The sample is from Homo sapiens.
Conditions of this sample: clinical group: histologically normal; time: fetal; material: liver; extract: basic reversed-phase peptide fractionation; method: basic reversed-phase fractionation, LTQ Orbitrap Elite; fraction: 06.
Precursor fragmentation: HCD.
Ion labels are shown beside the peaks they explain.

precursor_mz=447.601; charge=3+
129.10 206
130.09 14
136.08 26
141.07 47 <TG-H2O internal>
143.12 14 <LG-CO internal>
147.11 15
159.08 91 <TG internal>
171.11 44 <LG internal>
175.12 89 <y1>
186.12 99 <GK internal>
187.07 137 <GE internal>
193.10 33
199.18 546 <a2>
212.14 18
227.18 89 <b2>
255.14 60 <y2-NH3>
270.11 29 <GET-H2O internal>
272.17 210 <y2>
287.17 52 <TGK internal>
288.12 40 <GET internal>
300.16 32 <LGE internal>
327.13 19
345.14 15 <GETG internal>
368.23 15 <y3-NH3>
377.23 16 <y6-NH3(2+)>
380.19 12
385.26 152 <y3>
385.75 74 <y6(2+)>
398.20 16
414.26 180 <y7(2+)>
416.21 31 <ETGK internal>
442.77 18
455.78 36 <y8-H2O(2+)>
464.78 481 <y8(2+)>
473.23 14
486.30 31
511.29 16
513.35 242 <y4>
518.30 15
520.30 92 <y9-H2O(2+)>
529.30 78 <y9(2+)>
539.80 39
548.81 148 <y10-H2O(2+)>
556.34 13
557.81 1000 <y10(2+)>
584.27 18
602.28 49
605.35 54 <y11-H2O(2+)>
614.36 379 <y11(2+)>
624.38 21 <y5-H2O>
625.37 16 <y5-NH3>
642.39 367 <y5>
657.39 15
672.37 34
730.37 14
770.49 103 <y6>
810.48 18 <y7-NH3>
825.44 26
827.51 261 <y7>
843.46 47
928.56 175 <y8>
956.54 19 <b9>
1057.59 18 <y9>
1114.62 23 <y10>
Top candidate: LLGETGKEKLPR
Estimated probability: 99%
Matched intensity: 89%
Bonds covered: 11 of 11
Precursor neutral mass: 1339.781 Da